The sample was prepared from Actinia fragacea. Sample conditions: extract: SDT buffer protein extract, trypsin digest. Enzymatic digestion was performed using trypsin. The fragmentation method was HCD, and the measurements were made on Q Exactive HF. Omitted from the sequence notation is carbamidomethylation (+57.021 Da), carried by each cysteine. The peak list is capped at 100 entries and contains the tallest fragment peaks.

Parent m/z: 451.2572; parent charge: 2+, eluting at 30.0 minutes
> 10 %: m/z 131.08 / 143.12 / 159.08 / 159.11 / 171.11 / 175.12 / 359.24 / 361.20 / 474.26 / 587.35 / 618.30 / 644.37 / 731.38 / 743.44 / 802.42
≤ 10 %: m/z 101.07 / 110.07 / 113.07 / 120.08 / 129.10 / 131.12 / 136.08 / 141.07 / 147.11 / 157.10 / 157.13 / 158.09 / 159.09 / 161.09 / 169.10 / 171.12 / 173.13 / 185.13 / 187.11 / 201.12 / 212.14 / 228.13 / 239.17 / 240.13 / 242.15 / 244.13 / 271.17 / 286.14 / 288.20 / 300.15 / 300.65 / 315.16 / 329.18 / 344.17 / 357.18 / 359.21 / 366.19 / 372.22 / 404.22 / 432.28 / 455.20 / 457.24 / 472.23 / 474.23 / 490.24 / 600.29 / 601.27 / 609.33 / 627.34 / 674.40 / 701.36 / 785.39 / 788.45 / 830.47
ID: ASVGIDAIR
Confidence in the match: firm, 99%
Other possibilities: none in contention
Monoisotopic mass: 900.5029 Da; Precursor mass error: -3.4 ppm; Matched intensity: 69%; Backbone bonds with an ion: 8 of 8; Measured neutral mass: 900.500 Da; Specificity: one end was not made by the enzyme; Stretches of unproven order: none
Fragment matches: y1 = 175.12, y2 = 288.20, y3 = 359.24, y4 = 474.26, y5 = 587.35, y6 = 644.37, y7 = 743.44, y7(2+) = 372.22, y8 = 830.47, b2 = 159.08, b4 = 315.16, y1-17 = 158.09, y2-17 = 271.17, y4-17 = 457.24, y6-17 = 627.34, b2-18 = 141.07, b3-18 = 240.13, a2 = 131.08, internal-VG-28 = 129.10, internal-GI-28 = 143.12, internal-VG = 157.10, internal-AI-28 = 157.13, internal-SV-28 = 159.11, internal-SV-18 = 169.10, internal-GI = 171.11, internal-AI = 185.13, internal-SV = 187.11, internal-SVG = 244.13, internal-GID = 286.14, internal-IDA = 300.15, internal-GIDA = 357.18